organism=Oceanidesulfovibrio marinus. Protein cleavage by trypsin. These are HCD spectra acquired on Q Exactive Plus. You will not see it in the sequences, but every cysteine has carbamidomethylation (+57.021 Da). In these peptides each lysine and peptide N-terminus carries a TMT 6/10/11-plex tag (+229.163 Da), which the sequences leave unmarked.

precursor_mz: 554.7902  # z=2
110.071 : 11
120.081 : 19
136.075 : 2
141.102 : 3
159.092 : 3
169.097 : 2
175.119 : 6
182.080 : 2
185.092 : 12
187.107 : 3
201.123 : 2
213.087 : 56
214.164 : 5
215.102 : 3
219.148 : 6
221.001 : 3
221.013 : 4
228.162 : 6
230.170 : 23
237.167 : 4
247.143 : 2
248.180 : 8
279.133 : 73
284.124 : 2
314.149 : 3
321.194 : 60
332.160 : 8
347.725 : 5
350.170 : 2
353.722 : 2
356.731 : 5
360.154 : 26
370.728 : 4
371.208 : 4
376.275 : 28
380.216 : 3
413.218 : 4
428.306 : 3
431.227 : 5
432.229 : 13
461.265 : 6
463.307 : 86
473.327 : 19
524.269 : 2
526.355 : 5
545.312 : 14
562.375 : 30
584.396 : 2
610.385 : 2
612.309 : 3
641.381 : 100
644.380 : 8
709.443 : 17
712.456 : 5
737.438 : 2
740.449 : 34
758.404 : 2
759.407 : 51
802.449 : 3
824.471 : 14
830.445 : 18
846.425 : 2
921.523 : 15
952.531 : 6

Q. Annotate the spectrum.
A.
182.080	y1 +Y
279.133	y2 +P
350.170	y3 +A
432.229	b2 +SD
545.312	b3 +L
644.380	b4 +V
759.407	b5 +D
830.445	b6 +A
332.160	y3-H2O
802.449	a6
284.124	int. DAP
136.075	immonium Y
230.170	whole tag

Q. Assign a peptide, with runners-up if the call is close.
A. SDLVDAPY, probability 99%